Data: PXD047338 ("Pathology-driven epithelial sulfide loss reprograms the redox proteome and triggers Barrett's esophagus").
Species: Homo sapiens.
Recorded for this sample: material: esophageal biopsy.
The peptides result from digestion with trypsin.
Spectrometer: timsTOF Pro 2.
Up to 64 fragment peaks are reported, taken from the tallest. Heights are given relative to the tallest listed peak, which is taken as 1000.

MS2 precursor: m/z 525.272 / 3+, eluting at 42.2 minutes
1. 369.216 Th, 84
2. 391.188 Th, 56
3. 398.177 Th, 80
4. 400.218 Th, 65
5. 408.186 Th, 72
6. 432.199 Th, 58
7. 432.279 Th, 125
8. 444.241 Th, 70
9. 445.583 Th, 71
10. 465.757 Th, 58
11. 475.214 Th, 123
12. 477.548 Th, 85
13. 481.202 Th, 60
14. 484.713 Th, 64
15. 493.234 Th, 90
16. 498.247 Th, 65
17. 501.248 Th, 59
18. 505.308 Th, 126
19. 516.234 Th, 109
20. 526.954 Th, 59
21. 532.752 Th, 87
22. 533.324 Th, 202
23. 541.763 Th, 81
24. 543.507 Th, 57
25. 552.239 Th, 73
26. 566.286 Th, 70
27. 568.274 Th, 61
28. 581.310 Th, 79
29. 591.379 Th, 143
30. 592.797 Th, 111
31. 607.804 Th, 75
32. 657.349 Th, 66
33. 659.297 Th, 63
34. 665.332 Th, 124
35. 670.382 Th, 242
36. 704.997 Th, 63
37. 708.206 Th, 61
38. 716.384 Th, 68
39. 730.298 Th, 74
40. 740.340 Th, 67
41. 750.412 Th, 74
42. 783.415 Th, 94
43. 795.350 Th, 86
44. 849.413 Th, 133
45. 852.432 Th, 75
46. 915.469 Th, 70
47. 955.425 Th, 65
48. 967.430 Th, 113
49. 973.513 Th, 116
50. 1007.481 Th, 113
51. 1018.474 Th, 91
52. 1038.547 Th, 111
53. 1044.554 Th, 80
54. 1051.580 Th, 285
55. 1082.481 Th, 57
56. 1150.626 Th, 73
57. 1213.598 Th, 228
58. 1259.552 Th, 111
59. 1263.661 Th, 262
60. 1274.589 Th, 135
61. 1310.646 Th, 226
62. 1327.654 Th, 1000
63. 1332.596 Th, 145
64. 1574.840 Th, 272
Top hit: FVPQEM[+15.9949]GVHTVSVK
Posterior probability: 90%
Mods: oxidation on M6
Chemical formula: C70H112N18O21S
Share of listed intensity explained: 28%
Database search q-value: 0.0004
Protein's organism: Homo sapiens
Neutral mass: 1572.794 Da
Identified fragments: 432.28 is y4, 533.32 is y5, 670.38 is y6, 973.51 is y9, 1327.65 is y12, 1038.55 is y10-CH4SO, 1263.66 is y12-CH4SO